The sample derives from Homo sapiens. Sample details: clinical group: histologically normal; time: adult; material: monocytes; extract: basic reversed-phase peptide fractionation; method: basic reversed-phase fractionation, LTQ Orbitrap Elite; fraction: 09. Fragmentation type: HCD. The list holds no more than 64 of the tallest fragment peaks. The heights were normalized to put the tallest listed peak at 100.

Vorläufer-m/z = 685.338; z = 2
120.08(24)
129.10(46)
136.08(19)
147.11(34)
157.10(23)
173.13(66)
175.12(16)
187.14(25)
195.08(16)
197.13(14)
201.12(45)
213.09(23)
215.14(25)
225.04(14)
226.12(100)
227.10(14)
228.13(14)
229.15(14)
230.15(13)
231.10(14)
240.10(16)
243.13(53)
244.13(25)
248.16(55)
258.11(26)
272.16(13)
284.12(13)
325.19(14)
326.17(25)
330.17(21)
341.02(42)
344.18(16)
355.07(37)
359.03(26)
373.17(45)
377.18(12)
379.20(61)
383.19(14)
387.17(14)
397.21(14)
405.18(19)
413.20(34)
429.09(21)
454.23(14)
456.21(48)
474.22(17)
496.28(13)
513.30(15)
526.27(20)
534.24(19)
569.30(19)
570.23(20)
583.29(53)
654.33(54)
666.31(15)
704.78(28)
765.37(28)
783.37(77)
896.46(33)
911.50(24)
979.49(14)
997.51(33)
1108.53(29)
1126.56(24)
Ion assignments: y1 (147.11), y2 (248.16), y3 (379.20), y4 (526.27), y5 (583.29), y6 (654.33), y7 (783.37), y8 (896.46), y9 (997.51), y10 (1126.56), b2 (244.13), b3 (373.17), b4 (474.22), y1-H2O (129.10), y2-H2O (230.15), y7-H2O (765.37), y9-H2O (979.49), y10-H2O (1108.53), b2-H2O (226.12), b4-H2O (456.21), b5-H2O (569.30), int. TI-CO (187.14), int. TI-H2O (197.13), int. ET-H2O (213.09), int. TI (215.14), int. ET (231.10), int. EAG-H2O (240.10), int. IE (243.13), int. EAG (258.11), int. IET-H2O (326.17), int. IET (344.18), int. EAGF (405.18), imm(F) (120.08)
Leading candidate: [Carbamyl]-SIETIEAGFMTK (confidence 99%)
Modified residues: carbamylation on the N-terminus
Calculated monoisotopic mass: 1368.6595 Da
Explained intensity: 63%
Cleavages seen: 10 of 11
Source protein: Isocitrate dehydrogenase [NADP] cytoplasmic (IDH1, O75874)
Location: 363-374
Species: Homo sapiens
Neutral mass: 1368.661 Da